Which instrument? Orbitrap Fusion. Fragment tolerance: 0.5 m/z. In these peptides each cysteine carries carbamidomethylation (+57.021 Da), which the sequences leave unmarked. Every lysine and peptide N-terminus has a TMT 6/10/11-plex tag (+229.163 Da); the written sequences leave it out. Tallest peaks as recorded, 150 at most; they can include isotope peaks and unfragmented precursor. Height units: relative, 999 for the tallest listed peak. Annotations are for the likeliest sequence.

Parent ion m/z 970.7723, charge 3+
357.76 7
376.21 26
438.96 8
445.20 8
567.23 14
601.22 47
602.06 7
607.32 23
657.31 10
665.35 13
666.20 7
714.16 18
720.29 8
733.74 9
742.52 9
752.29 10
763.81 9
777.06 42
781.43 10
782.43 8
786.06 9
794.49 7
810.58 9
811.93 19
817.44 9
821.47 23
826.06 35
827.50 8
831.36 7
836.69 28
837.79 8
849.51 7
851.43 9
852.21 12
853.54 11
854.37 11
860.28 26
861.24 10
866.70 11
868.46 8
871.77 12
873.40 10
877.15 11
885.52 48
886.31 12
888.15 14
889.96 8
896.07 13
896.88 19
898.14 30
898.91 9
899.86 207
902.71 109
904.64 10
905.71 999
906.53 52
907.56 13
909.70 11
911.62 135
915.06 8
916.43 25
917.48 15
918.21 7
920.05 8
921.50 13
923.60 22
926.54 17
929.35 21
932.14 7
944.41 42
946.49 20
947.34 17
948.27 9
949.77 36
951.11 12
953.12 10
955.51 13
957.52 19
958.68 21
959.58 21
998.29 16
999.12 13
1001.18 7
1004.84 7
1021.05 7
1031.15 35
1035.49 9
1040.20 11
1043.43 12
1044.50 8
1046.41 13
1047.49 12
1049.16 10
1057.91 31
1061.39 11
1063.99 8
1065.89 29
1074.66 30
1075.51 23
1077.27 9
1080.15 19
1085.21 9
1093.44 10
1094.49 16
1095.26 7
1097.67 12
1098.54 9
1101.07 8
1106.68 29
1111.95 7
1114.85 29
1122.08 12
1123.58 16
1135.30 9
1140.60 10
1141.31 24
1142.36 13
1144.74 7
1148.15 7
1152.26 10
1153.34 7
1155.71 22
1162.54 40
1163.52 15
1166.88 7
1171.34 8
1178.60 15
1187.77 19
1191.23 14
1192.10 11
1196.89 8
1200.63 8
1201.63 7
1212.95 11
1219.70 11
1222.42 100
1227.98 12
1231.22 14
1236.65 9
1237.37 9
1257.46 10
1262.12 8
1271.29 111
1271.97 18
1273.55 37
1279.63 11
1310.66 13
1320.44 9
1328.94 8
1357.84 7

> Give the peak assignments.
1141.31	y9
826.06	y13(2+)
1155.71	y18(2+)
601.22	b3
821.47	b11(2+)
777.06	y13-H3PO4(2+)
1106.68	y18-H3PO4(2+)
1162.54	b8-H3PO4
836.69	b12-H3PO4(2+)
949.77	b14-H3PO4(2+)
1031.15	b15-H3PO4(2+)
1074.66	b16-H3PO4(2+)
1271.29	b19-H3PO4(2+)
602.06	b3 iso1
1142.36	y9 iso1
1163.52	b8-H3PO4 iso1

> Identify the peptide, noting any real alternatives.
QQDLHLES[Phospho]PQRQPEYSPES[Phospho]PR (85%); else QQDLHLES[Phospho]PQRQPEYS[Phospho]PESPR (10%)
Too few site-determining ions to place the modification firmly.

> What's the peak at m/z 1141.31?
m/z 1141.31 represents y9, namely the last 9 residues (PEYSPESPR), charge 1+.

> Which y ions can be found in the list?
y9, y13 and y18.

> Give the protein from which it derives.
Coiled-coil domain-containing protein 86 (CCDC86, Q9H6F5), residues 95 to 115.